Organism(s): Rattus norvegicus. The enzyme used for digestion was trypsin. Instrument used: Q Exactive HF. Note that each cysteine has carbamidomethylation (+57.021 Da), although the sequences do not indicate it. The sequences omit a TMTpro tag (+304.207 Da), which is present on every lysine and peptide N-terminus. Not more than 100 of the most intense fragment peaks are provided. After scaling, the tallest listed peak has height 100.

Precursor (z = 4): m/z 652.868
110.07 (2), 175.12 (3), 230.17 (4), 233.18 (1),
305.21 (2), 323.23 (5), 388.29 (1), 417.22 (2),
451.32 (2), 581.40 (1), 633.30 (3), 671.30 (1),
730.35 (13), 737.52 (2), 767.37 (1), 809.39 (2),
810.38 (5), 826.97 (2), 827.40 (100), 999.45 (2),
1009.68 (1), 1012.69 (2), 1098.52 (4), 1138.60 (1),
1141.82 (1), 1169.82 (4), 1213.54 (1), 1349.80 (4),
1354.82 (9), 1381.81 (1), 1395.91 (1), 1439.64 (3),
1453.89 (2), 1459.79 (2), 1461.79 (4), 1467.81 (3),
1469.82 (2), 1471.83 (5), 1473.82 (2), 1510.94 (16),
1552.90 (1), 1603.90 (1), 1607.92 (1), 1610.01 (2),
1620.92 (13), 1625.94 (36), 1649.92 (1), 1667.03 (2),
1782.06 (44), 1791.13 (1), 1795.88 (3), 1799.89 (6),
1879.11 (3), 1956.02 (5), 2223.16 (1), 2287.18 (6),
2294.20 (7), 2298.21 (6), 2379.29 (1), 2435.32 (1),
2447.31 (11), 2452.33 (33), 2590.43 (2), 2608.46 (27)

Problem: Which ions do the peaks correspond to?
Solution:
- y1 +R, 175.12
- y3 +NQ, 417.22
- y5 +SE, 633.30
- y6 +P, 730.35
- y7 +P, 827.40
- y9 +GD, 999.45
- y10 +V, 1098.52
- y11 +D, 1213.54
- y13 +PE, 1439.64
- b1 +K, 737.52
- b2 +K, 1169.82
- b4 +PE, 1395.91
- b5 +D, 1510.94
- b6 +V, 1610.01
- b7 +G, 1667.03
- b8 +D, 1782.06
- b9 +P, 1879.11
- y7-H2O, 809.39
- y7-NH3, 810.38
- a2, 1141.82
- p, 2608.46
- intact tag, 305.21

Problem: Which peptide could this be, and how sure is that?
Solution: KKPEDVGDPPSENQR
Assignment confidence: 99%